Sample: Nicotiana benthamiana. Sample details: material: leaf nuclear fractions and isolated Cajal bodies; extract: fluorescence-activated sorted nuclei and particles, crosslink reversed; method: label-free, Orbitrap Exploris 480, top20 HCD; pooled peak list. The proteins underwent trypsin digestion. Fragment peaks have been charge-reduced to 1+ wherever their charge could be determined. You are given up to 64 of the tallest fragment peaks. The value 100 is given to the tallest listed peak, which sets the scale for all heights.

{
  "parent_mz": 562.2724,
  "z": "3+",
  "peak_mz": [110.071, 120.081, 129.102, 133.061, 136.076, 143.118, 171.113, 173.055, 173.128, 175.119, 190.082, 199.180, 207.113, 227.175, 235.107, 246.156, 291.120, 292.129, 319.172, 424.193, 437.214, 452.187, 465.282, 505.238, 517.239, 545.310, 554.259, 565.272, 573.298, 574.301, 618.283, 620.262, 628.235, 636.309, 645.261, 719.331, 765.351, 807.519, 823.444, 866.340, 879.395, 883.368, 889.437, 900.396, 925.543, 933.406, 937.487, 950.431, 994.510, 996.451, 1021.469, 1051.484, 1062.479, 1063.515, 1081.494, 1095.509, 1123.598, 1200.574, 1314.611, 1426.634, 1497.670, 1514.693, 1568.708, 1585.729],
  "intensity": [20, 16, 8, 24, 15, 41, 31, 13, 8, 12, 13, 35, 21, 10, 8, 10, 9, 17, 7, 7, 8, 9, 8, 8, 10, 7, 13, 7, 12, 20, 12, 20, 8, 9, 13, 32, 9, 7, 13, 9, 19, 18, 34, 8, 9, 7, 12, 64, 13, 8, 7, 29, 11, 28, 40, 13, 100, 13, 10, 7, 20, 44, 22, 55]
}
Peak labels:
  175.119 y1
  246.156 y2
  618.283 y5
  765.351 y6
  879.395 y7
  950.431 y8
  1063.515 y9
  1200.574 y10
  1314.611 y11
  1514.693 y13
  1585.729 y14
  171.113 b2
  933.406 y8-NH3
  1426.634 y12-NH3
  1497.670 y13-NH3
  1568.708 y14-NH3
  143.118 a2
  452.187 int AENH
  110.071 immonium H
  120.081 immonium F
Candidate: VAAENHIANFNEEAR
ID confidence: confident
Other contenders: none close
Calculated monoisotopic mass: 1683.7965 Da
Mass error: -0.7 ppm
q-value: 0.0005
Precursor neutral mass: 1683.795 Da
Residues the ladder does not order: A3-E4, N11-E13